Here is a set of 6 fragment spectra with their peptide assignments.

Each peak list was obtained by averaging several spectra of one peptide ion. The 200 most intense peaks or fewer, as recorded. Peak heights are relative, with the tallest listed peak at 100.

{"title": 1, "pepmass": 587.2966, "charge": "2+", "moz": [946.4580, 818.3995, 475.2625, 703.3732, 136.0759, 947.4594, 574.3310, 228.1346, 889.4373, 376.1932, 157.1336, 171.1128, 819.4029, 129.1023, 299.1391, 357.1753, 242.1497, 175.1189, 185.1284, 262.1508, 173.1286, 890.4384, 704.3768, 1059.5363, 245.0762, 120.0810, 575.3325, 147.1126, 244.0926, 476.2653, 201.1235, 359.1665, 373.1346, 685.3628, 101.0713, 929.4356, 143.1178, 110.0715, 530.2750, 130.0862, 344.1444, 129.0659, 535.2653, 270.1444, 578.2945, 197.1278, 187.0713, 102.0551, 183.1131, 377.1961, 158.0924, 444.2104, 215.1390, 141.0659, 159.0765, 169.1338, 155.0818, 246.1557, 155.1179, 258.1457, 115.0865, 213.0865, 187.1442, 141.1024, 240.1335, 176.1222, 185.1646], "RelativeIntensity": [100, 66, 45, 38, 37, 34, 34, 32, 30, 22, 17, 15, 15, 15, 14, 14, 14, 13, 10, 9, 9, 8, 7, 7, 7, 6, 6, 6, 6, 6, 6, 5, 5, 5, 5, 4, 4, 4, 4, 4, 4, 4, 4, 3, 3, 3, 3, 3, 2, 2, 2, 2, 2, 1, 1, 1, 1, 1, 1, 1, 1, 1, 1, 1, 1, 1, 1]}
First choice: [+43.0058]-ALGADEVVNSR [almost certain]
Modified residues: carbamylation on the N-terminus; Monoisotopic mass: 1172.5786 Da
Peak annotations: 101.0713 internal-GA-CO; 102.0551 imm. E; 129.0659 internal-GA; 143.1178 internal-LG-CO; 158.0924 y1-NH3; 159.0765 internal-AD-CO; 171.1128 internal-LG; 175.1189 y1; 176.1222 y1+i; 187.0713 internal-AD; 228.1346 b2; 242.1497 internal-LGA; 244.0926 internal-GAD; 245.0762 internal-DE; 262.1508 y2; 344.1444 internal-DEV; 357.1753 internal-LGAD; 359.1665 y3-NH3; 373.1346 internal-GADE; 376.1932 y3; 377.1961 y3+i; 475.2625 y4; 476.2653 y4+i; 530.2750 y10(2+); 574.3310 y5; 575.3325 y5+i; 578.2945 parent-H2O(2+); 685.3628 y6-H2O; 703.3732 y6; 704.3768 y6+i; 818.3995 y7; 819.4029 y7+i; 889.4373 y8; 890.4384 y8+i; 929.4356 y9-NH3; 946.4580 y9; 947.4594 y9+i; 1059.5363 y10

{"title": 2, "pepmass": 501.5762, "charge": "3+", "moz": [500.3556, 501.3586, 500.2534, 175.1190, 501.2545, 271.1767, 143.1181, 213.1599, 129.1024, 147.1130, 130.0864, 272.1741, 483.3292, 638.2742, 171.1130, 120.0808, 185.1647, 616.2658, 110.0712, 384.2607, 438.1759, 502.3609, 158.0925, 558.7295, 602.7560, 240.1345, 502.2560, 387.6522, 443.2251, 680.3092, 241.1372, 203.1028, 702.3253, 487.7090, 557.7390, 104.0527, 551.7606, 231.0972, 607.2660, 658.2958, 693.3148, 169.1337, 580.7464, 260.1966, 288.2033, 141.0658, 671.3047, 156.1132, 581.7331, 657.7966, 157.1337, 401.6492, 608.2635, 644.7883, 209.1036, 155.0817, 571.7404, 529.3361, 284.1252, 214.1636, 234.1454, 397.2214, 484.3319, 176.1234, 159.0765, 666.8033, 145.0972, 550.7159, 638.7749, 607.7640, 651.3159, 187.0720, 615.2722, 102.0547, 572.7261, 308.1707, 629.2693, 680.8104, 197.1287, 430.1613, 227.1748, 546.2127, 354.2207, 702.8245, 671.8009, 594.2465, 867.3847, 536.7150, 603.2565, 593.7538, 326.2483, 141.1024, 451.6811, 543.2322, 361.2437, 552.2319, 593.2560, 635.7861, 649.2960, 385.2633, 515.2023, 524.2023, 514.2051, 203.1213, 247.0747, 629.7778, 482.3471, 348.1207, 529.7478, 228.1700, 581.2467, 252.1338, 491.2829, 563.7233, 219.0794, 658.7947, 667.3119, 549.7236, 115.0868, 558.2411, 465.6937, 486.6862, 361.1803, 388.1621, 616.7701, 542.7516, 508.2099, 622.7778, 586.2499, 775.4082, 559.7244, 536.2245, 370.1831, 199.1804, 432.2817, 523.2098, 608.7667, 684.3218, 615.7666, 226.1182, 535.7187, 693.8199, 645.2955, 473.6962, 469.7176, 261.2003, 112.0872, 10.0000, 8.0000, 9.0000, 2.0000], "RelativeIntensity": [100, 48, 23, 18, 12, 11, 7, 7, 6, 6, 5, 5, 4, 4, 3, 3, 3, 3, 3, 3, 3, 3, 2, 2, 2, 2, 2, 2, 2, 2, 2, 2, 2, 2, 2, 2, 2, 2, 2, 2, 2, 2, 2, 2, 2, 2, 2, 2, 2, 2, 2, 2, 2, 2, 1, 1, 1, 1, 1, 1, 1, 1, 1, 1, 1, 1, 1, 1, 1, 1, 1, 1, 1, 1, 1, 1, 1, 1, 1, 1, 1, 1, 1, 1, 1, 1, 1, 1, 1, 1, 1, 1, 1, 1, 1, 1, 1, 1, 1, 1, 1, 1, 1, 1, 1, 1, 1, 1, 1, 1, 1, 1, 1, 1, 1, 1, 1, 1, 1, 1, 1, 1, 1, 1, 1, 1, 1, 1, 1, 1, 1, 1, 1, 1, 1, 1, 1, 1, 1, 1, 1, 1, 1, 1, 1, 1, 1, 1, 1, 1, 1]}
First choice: VATEFSETAPATLK with a potassium ion in place of a proton (+37.956 Da) (unlocalised) [almost certain]
Peak annotations: 102.0547 imm. E; 120.0808 imm. F; 129.1024 y1-H2O; 130.0864 y1-NH3; 143.1181 a2; 147.1130 y1; 171.1130 b2; 240.1345 internal-APA; 260.1966 y2; 261.2003 y2+i; 361.2437 y3; 432.2817 y4; 469.7176 y9-NH3(2+); 529.3361 y5; 542.7516 y10-H2O(2+); 551.7606 y10(2+); 657.7966 y12-H2O(2+); 658.2958 y12-NH3(2+); 658.7947 y12-NH3(2+)+i; 666.8033 y12(2+); 667.3119 y12(2+)+i; 693.3148 y13-H2O(2+); 693.8199 y13-H2O(2+)+i; 702.3253 y13(2+); 702.8245 y13(2+)+i

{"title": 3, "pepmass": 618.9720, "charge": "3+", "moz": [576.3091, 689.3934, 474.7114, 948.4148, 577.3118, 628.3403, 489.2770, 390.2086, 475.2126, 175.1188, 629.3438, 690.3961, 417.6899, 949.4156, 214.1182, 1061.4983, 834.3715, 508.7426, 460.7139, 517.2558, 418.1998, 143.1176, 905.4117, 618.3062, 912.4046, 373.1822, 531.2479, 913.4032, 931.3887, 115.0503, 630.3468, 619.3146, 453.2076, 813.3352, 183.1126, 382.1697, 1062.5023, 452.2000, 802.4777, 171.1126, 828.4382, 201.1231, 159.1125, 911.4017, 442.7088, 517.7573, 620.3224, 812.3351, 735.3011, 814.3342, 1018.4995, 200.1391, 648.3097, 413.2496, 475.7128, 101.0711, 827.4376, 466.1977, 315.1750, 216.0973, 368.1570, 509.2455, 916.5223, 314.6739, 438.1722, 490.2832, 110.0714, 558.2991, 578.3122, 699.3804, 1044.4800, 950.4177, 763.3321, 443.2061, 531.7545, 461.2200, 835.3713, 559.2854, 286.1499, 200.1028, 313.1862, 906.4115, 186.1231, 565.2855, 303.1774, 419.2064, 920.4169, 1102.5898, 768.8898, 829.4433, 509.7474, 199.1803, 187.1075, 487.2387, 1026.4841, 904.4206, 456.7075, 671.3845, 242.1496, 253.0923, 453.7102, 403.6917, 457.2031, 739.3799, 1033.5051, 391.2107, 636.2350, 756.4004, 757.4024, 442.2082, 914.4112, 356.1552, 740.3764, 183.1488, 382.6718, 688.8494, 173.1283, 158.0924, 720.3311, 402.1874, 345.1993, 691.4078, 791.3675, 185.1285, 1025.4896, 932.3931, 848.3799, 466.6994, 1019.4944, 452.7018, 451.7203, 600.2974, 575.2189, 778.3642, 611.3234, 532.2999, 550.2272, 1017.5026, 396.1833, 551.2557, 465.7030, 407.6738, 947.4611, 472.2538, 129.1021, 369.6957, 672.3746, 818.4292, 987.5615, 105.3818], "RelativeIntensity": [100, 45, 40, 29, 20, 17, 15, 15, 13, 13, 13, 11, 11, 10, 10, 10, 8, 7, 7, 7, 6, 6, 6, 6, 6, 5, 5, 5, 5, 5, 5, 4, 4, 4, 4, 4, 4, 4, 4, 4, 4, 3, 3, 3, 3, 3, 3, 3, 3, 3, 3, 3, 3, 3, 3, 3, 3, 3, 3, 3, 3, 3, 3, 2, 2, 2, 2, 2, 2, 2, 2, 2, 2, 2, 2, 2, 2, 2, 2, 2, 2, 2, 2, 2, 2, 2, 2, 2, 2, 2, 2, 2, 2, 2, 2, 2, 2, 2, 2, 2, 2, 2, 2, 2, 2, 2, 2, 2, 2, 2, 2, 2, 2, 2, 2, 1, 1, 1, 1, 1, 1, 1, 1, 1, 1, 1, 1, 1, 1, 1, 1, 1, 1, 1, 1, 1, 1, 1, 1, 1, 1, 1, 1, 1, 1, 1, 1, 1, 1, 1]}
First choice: [+100.0160]-AVVMDHDANIISVSQR [almost certain]
Modified residues: succinylation on the N-terminus; Monoisotopic mass: 1853.8942 Da
Peak annotations: 101.0711 imm. Q; 110.0714 imm. H; 158.0924 y1-NH3; 159.1125 internal-SV-CO; 173.1283 internal-IS-CO; 175.1188 y1; 183.1126 internal-IS-H2O; 187.1075 internal-SV; 201.1231 internal-IS; 216.0973 internal-SQ; 253.0923 internal-DH; 286.1499 y2-NH3; 303.1774 y2; 345.1993 y6(2+); 368.1570 b6-H2O(2+); 373.1822 y3-NH3; 390.2086 y3; 391.2107 y3+i; 438.1722 internal-HDAN; 472.2538 y4-NH3; 489.2770 y4; 490.2832 y4+i; 558.2991 y5-H2O; 559.2854 y5-NH3; 576.3091 y5; 577.3118 y5+i; 578.3122 y5+2i; 611.3234 y11-H2O(2+); 671.3845 y6-H2O; 689.3934 y6; 690.3961 y6+i; 691.4078 y6+2i; 802.4777 y7; 916.5223 y8; 987.5615 y9; 1102.5898 y10

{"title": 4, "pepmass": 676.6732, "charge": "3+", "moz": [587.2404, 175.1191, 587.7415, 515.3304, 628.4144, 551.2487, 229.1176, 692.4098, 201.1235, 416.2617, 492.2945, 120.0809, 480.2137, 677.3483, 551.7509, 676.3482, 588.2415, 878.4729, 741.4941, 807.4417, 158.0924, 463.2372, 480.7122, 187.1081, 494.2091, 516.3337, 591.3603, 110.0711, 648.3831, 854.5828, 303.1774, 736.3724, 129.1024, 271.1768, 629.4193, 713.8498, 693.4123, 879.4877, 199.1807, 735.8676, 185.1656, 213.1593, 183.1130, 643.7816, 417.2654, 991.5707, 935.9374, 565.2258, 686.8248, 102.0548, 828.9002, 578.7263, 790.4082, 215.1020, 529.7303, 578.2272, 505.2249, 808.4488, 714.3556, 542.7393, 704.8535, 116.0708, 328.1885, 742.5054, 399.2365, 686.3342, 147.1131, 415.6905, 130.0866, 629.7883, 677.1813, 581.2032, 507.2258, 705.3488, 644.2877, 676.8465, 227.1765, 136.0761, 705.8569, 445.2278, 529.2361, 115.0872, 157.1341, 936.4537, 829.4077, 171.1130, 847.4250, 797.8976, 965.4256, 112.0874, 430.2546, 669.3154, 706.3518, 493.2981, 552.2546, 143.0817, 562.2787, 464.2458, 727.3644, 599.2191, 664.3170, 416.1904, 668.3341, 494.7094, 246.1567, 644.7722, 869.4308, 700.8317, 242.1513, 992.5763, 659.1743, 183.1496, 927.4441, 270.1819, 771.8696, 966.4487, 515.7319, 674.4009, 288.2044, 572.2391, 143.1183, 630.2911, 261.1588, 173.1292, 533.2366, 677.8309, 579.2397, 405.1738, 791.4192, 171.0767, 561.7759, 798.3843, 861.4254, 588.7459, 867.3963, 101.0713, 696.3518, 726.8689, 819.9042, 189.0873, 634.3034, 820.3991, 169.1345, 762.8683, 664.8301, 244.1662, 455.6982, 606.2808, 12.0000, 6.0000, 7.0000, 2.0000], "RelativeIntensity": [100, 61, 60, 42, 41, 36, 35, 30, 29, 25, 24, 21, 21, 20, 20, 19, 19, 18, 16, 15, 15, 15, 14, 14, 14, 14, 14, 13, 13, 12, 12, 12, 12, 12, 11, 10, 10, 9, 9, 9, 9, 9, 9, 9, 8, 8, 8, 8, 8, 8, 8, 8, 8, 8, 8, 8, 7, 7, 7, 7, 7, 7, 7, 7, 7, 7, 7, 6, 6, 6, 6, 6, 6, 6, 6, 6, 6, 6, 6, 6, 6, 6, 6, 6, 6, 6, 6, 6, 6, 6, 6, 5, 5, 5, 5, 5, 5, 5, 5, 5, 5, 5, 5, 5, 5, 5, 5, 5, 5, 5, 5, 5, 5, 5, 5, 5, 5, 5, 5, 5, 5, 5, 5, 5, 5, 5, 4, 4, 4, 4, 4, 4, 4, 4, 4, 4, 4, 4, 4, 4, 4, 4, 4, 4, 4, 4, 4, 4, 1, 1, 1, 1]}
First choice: IDVADVGETVLADTVGFIR and a potassium ion in place of a proton (+37.956 Da), position not fixed by the fragments [almost certain]
Peak annotations: 102.0548 imm. E; 112.0874 imm. R-NH3; 120.0809 imm. F; 158.0924 y1-NH3; 175.1191 y1; 201.1235 a2; 229.1176 b2; 271.1768 y2-NH3; 288.2044 y2; 328.1885 b3; 417.2654 y3-H2O; 492.2945 y4; 493.2981 y4+i; 591.3603 y5; 674.4009 y6-H2O; 692.4098 y6; 693.4123 y6+i; 790.4082 y7-NH3; 791.4192 y7-NH3+i; 807.4417 y7; 808.4488 y7+i; 878.4729 y8; 879.4877 y8+i; 991.5707 y9; 992.5763 y9+i

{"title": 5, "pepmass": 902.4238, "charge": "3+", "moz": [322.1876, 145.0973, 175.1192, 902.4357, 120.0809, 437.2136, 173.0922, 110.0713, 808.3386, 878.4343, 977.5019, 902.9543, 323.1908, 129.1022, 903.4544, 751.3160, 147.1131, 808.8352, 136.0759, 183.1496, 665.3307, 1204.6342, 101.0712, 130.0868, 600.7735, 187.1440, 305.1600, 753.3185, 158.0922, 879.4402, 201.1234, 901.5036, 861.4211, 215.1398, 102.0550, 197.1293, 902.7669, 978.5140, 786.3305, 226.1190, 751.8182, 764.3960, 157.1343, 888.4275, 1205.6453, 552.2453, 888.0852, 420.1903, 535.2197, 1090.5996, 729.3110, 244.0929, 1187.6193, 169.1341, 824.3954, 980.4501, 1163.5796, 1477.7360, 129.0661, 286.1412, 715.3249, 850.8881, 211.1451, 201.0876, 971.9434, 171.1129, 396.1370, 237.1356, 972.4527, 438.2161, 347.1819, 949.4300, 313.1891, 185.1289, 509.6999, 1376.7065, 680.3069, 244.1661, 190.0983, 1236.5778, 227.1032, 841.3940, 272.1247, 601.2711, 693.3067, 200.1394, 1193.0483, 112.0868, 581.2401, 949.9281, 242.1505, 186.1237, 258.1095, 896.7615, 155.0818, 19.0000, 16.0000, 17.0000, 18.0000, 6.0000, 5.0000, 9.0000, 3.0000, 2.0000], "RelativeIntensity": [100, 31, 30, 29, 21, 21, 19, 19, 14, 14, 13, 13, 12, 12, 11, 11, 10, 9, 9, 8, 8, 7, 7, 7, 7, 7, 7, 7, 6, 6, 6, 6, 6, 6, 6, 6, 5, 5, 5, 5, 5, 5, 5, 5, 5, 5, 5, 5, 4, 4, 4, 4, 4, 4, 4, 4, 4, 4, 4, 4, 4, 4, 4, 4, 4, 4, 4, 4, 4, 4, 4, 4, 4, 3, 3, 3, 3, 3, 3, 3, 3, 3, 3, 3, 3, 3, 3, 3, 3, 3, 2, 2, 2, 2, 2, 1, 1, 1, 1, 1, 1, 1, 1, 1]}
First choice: TAEGGAEHVQPITGDNIVNVLDDFR with a potassium ion in place of a proton (+37.956 Da) (unlocalised) [almost certain]
Peak annotations: 101.0712 imm. Q; 102.0550 imm. E; 110.0713 imm. H; 112.0868 imm. R-NH3; 120.0809 imm. F; 129.0661 internal-GA; 145.0973 a2; 155.0818 b2-H2O; 158.0922 y1-NH3; 173.0922 b2; 175.1192 y1; 183.1496 internal-PI-CO; 187.1440 internal-IT-CO; 197.1293 internal-IT-H2O; 201.0876 internal-AE; 211.1451 internal-PI; 215.1398 internal-IT; 226.1190 internal-QP; 237.1356 internal-HV; 244.0929 internal-EGG; 258.1095 internal-AEG; 305.1600 y2-NH3; 313.1891 internal-VNV; 322.1876 y2; 323.1908 y2+i; 396.1370 b8(2+); 420.1903 y3-NH3; 437.2136 y3; 438.2161 y3+i; 509.6999 b10(2+); 535.2197 y4-NH3; 552.2453 y4; 665.3307 y5; 751.3160 b15(2+); 751.8182 b15(2+)+i; 764.3960 y6; 808.3386 b16(2+); 808.8352 b16(2+)+i; 861.4211 y7-NH3; 878.4343 y7; 879.4402 y7+i; 896.7615 parent-NH3(3+); 902.4357 parent(3+); 902.7669 parent(3+)+i; 977.5019 y8; 978.5140 y8+i; 1090.5996 y9; 1187.6193 y10-NH3; 1204.6342 y10; 1205.6453 y10+i; 1376.7065 y12; 1477.7360 y13

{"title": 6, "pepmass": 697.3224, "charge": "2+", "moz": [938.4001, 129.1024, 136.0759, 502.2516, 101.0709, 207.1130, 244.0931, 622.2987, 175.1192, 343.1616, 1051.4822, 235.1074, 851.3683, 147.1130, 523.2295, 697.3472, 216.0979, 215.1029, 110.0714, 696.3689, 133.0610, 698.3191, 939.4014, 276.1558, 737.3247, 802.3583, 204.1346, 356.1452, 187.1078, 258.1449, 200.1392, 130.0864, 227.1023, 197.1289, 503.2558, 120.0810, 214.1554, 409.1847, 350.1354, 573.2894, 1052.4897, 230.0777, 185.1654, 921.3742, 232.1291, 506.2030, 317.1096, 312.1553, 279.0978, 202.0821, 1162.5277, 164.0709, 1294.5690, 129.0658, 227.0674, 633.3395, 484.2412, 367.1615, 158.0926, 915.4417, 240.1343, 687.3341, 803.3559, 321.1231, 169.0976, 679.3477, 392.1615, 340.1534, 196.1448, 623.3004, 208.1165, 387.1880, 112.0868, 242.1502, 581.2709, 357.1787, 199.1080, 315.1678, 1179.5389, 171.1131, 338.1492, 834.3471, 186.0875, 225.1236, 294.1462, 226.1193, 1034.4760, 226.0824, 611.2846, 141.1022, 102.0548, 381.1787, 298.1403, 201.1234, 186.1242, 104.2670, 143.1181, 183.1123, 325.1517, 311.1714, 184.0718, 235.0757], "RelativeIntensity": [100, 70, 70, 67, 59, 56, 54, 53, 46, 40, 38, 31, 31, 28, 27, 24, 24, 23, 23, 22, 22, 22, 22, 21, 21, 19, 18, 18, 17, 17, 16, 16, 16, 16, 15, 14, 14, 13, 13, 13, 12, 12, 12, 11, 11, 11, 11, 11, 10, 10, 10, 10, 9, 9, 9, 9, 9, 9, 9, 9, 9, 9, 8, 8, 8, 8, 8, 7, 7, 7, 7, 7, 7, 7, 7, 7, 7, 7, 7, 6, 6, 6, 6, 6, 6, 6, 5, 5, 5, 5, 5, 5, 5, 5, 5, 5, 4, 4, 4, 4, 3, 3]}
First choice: VDQLSNDVNAMR[+31.9898] [almost certain]
Modified residues: dioxidation on R12; Monoisotopic mass: 1392.6303 Da
Peak annotations: 101.0709 imm. Q; 187.1078 a2; 215.1029 b2; 315.1678 a3; 317.1096 internal-SND; 321.1231 y2-NH3; 325.1517 b3-H2O; 338.1492 y2; 343.1616 b3; 357.1787 internal-DQL; 392.1615 y3-NH3; 409.1847 y3; 506.2030 y4-NH3; 523.2295 y4; 581.2709 y10-H2O(2+); 622.2987 y5; 623.3004 y5+i; 737.3247 y6; 834.3471 y7-NH3; 851.3683 y7; 921.3742 y8-NH3; 938.4001 y8; 939.4014 y8+i; 1051.4822 y9; 1052.4897 y9+i; 1179.5389 y10; 1294.5690 y11

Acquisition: Sample: Escherichia coli. Fragmentation by HCD.